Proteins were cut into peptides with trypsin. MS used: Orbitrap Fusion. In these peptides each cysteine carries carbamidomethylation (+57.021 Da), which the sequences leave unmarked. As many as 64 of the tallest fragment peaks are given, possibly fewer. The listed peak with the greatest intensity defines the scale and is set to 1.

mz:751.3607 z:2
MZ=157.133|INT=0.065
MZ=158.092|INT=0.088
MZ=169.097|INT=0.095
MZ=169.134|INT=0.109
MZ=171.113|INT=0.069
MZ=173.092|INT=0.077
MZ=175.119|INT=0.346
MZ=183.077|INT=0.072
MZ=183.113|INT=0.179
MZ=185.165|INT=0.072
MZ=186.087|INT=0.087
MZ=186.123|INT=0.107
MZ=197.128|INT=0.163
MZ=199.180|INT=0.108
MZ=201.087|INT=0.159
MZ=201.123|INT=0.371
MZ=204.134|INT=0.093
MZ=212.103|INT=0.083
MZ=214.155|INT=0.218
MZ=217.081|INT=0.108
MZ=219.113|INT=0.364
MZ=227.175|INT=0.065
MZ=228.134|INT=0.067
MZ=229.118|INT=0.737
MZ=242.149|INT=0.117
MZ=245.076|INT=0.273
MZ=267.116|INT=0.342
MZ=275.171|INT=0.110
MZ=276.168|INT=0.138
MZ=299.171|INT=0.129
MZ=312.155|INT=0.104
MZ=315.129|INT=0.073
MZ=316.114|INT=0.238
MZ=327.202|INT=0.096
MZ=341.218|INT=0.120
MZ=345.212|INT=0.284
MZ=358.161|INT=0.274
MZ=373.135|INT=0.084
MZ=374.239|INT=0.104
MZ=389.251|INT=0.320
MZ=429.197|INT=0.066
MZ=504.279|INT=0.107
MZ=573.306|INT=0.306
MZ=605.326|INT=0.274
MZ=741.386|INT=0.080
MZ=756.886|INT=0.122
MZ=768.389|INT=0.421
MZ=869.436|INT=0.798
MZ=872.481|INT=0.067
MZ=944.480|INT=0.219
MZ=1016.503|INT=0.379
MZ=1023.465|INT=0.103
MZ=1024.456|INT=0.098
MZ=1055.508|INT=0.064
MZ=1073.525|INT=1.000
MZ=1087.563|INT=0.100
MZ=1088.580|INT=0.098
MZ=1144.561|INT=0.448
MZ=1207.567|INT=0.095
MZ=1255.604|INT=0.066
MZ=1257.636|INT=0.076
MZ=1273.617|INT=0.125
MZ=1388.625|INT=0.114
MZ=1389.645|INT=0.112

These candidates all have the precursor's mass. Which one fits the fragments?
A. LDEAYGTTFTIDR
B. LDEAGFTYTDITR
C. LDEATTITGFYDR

Option B. Match counts for b and y ions: 9 for A, 14 for B and 8 for C.

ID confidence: 99%
Fragment annotation:
158.092,y1-17
173.092,internal EA-28
175.119,y1
183.077,internal EA-18
201.087,internal EA
201.123,a2
217.081,internal TD
229.118,b2
245.076,internal DE
276.168,y2
316.114,internal DEA
358.161,b3
373.135,internal DEAG
389.251,y3
429.197,b4
504.279,y4
605.326,y5
768.389,y6
869.436,y7
1016.503,y8
1055.508,y9-18
1073.525,y9
1144.561,y10
1255.604,y11-18
1388.625,y12
Likely also present: QIAENAGVDGAVVAGK/2 at m/z 749.89, with y2 204.134, b2 242.149, y3 275.171, y4 374.239, y10 872.481, y14 1257.636